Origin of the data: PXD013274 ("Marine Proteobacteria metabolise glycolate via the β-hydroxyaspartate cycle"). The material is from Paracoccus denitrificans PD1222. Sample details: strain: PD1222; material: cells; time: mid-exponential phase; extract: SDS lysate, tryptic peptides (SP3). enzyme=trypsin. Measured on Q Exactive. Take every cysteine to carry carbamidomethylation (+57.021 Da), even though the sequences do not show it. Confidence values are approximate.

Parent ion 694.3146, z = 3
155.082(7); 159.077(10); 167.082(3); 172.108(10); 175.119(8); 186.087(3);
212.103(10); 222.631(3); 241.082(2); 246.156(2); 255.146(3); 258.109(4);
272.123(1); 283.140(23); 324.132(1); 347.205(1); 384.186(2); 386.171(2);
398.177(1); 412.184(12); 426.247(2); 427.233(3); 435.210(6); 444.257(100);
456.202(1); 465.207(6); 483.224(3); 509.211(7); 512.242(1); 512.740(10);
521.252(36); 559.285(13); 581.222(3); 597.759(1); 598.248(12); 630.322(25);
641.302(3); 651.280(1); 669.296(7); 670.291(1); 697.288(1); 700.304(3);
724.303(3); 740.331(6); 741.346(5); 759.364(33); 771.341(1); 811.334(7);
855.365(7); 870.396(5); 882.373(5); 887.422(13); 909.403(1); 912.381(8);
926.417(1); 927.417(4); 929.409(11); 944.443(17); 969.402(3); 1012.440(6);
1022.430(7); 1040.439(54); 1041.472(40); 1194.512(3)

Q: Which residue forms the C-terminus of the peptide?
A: Arginine [R].

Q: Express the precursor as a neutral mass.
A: From (m/z − 1.00728) × 3 we get 2079.922 Da.

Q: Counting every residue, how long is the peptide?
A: It contains 21 residues.

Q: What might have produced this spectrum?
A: {"ASASSQHADGQPGQEADPTAR": 0.99}

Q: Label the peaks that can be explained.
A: y1 = 175.119, y2 = 246.156, y3 = 347.205, y4 = 444.257, y4²⁺ = 222.631, y5 = 559.285, y6 = 630.322, y7 = 759.364, y8 = 887.422, y9 = 944.443, y10²⁺ = 521.252, y18²⁺ = 926.417, b2 = 159.077, b7 = 669.296, b8 = 740.331, b9 = 855.365, b10 = 912.381, b11 = 1040.439, b13 = 1194.512, b13²⁺ = 597.759, y4-H2O = 426.247, y4-NH3 = 427.233, y8-NH3 = 870.396, y8-H2O²⁺ = 435.210, y9-NH3 = 927.417, y10-H2O²⁺ = 512.242, y10-NH3²⁺ = 512.740, b3-H2O = 212.103, b5-H2O = 386.171, b7-H2O = 651.280, b11-H2O = 1022.430, a7 = 641.302, a11 = 1012.440, int(PG) = 155.082, int(GQ) = 186.087, int(QE) = 258.109, int(GQP) = 283.140, int(HAD) = 324.132, int(PGQE) = 412.184, int(PGQEA) = 483.224, int(PGQEAD) = 598.248